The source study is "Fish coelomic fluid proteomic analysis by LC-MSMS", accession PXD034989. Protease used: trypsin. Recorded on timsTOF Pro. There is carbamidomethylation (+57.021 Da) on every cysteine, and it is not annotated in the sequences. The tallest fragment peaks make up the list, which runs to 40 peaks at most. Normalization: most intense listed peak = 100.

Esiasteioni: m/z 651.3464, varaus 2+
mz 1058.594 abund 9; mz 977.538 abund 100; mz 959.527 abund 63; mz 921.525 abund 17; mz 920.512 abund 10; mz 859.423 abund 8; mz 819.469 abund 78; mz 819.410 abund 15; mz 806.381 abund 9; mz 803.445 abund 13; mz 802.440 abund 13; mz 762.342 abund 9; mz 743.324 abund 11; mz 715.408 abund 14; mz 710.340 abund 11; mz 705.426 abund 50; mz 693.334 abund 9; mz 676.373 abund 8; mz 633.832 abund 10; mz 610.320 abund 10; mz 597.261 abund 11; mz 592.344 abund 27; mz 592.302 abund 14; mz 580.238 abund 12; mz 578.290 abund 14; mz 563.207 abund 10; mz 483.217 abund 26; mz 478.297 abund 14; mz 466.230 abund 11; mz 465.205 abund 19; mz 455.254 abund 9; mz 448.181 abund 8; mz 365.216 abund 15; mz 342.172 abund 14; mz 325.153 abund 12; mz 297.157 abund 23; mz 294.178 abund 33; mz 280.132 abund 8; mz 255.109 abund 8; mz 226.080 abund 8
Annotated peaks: 294.18 y2+, 365.22 y3+, 478.30 y4+, 592.34 y5+, 705.43 y6+, 819.47 y7+, 920.51 y8+, 977.54 y9+, 226.08 b2+, 325.15 b3+, 483.22 b5+, 597.26 b6+, 710.34 b7+, 802.44 y7-NH3+, 959.53 y9-H2O+, 1058.59 y10-H2O+, 465.21 b5-H2O+, 580.24 b6-NH3+, 806.38 b8-H2O+, 297.16 a3+, 342.17 NLN internal, 803.45 y7-NH3+ isotope
Proposed peptide: (-17.03)-QNVGTNLNLAFK
Confidence: confident
Close rivals: n/a
Calculated monoisotopic mass: 1300.6776 Da; Error: +0.5 ppm; Explained intensity: 75%; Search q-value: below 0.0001; Residues whose order the peaks leave open: Q1-N2, F11-K12